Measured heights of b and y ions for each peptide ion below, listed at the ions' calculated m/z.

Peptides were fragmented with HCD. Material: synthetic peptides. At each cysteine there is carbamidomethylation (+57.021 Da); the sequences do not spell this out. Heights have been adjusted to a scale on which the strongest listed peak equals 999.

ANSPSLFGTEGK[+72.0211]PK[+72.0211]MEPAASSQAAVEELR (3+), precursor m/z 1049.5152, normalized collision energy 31
175.12	114	y1+
186.09	73	b2+
273.12	91	b3+
288.20	131	y2+
417.25	146	y3+
457.20	44	b5+
458.25	5	y8++
501.76	4	y9++
546.29	320	y4+
570.29	63	b6+
580.80	12	y11++
631.31	14	b12++
645.36	142	y5+
664.84	527	y13++
716.39	243	y6+
717.36	142	b7+
729.37	36	y14++
774.38	15	b8+
779.89	8	b14++
787.43	290	y7+
875.43	48	b9+
909.93	4	b16++
915.49	102	y8+
943.47	513	y17++
1002.52	301	y9+
1004.47	29	b10+
1029.50	7	b19++
1061.49	40	b11+
1072.04	1	y19++
1089.55	385	y10+
1136.56	10	y20++
1160.59	229	y11+
1215.59	53	y22++
1216.08	24	b23++
1231.63	126	y12+
1251.59	23	b24++
1261.61	297	b12+
1289.13	2	y23++
1328.68	999	y13+
1345.67	4	y24++
1358.66	13	b13+
1430.17	2	b27++
1437.71	11	y26++
1457.72	162	y14+
1558.77	27	b14+
1588.76	92	y15+
1689.82	32	b15+
1788.88	3	y16+
1818.86	51	b16+
1885.93	37	y17+

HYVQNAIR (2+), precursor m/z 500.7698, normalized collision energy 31
175.12	928	y1+
288.20	71	y2+
301.13	602	b2+
357.17	29	b6++
359.24	49	y3+
400.20	147	b3+
473.28	69	y4+
528.26	21	b4+
601.34	421	y5+
642.30	53	b5+
700.41	999	y6+
713.34	84	b6+
826.42	17	b7+
863.47	769	y7+

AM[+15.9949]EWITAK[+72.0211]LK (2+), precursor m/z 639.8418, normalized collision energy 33
147.11	145	y1+
219.08	602	b2+
260.20	171	y2+
348.12	513	b3+
460.31	369	y3+
466.28	7	y7++
531.35	341	y4+
534.20	113	b4+
604.32	12	y9++
632.40	999	y5+
647.29	24	b5+
745.48	867	y6+
748.33	14	b6+
931.56	677	y7+
1060.60	858	y8+

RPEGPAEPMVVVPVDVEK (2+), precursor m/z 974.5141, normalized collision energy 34
147.11	199	y1+
254.16	103	b2+
276.16	200	y2+
375.22	173	y3+
383.20	102	b3+
483.23	114	b9++
490.25	236	y4+
532.76	338	b10++
582.30	187	b11++
631.83	32	b12++
686.37	748	y6+
737.36	260	b7+
785.44	108	y7+
884.51	30	y8+
965.45	188	b9+
1064.52	347	b10+
1163.59	384	b11+
1211.67	38	y11+
1262.66	999	b12+
1458.78	80	b14+
1573.80	307	b15+
1672.87	61	b16+
1801.92	35	b17+

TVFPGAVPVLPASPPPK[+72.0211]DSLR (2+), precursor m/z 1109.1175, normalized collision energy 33
175.12	92	y1+
201.12	93	b2+
288.20	48	y2+
348.19	43	b3+
375.24	117	y3+
445.24	21	b4+
573.30	78	b6+
618.83	28	y11++
672.37	78	b7+
884.48	38	y7+
981.54	267	y8+
1068.57	64	y9+
1139.61	25	y10+
1236.66	689	y11+
1349.74	114	y12+
1448.81	26	y13+
1527.86	20	b16+
1545.86	999	y14+
1644.93	52	y15+

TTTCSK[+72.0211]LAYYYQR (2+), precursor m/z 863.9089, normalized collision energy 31
175.12	999	y1+
203.10	298	b2+
303.18	156	y2+
466.24	202	y3+
588.81	24	y8++
629.30	449	y4+
762.86	92	y11++
792.37	322	y5+
863.40	604	y6+
864.41	12	b7+
976.49	267	y7+
1176.60	138	y8+
1261.58	18	b10+
1263.64	205	y9+

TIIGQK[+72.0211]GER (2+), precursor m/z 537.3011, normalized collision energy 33
175.12	77	y1+
215.14	351	b2+
304.16	12	y2+
328.22	13	b3+
345.18	20	y5++
361.18	90	y3+
373.69	12	y6++
385.24	7	b4+
430.24	123	y7++
486.78	3	y8++
513.30	17	b5+
561.30	116	y4+
689.36	85	y5+
746.38	863	y6+
859.46	999	y7+
972.55	12	y8+

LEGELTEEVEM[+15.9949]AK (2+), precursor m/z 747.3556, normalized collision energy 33
147.11	999	y1+
243.13	478	b2+
300.16	402	b3+
365.19	158	y3+
429.20	162	b4+
494.23	185	y4+
593.30	122	y5+
722.34	204	y6+
851.38	168	y7+
952.43	390	y8+
1065.51	164	y9+
1251.58	212	y11+

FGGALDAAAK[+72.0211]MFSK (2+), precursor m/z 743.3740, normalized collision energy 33
147.11	86	y1+
205.10	329	b2+
234.14	213	y2+
262.12	999	b3+
333.16	431	b4+
381.21	309	y3+
446.24	45	b5+
512.25	437	y4+
561.27	54	b6+
632.30	42	b7+
703.34	26	b8+
712.37	301	y5+
783.41	450	y6+
854.44	543	y7+
925.48	539	y8+
1040.51	992	y9+
1153.59	445	y10+
1224.63	67	y11+
1281.65	79	y12+
1338.67	96	y13+

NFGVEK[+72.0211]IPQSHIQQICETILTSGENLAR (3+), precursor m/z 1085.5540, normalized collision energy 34
175.12	53	y1+
246.16	9	y2+
262.12	70	b2+
319.14	72	b3+
418.21	15	b4+
473.28	13	y4+
547.25	17	b5+
659.35	22	y6+
746.38	35	y7+
747.37	35	b6+
847.43	64	y8+
860.45	11	b7+
960.51	82	y9+
1073.59	29	y10+
1085.56	999	b9+
1174.64	27	y11+
1303.69	20	y12+
1309.65	7	b11+
1448.71	7	b25++

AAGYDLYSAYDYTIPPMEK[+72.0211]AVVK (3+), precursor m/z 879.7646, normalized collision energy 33
143.08	41	b2+
147.11	99	y1+
200.10	30	b3+
246.18	77	y2+
345.25	13	y3+
416.29	30	y4+
478.19	53	b5+
487.27	216	y8++
535.80	999	y9++
591.28	95	b6+
616.40	56	y5+
745.45	61	y6+
754.34	75	b7+
841.37	56	b8+
876.49	76	y7+
912.41	77	b9+
973.54	264	y8+
1070.59	999	y9+
1075.47	27	b10+
1183.68	29	y10+
1190.50	77	b11+
1353.56	18	b12+

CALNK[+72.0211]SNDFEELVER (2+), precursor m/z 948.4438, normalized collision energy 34
175.12	338	y1+
304.16	182	y2+
403.23	144	y3+
516.31	199	y4+
645.36	148	y5+
719.35	18	y11++
774.40	137	y6+
921.47	369	y7+
1036.49	171	y8+
1150.54	300	y9+
1237.57	999	y10+
1437.69	343	y11+
1551.73	357	y12+
1592.73	61	b13+
1664.81	131	y13+

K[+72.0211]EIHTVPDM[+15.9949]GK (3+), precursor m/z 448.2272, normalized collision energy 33
147.11	193	y1+
204.13	118	y2+
282.13	213	y5++
290.66	427	b4++
330.17	265	b2+
341.18	289	b5++
351.17	308	y3+
439.24	14	b7++
443.25	192	b3+
450.72	55	y8++
466.20	182	y4+
563.25	999	y5+
580.31	341	b4+
662.32	90	y6+
681.36	166	b5+
763.37	52	y7+
780.43	30	b6+
992.50	15	b8+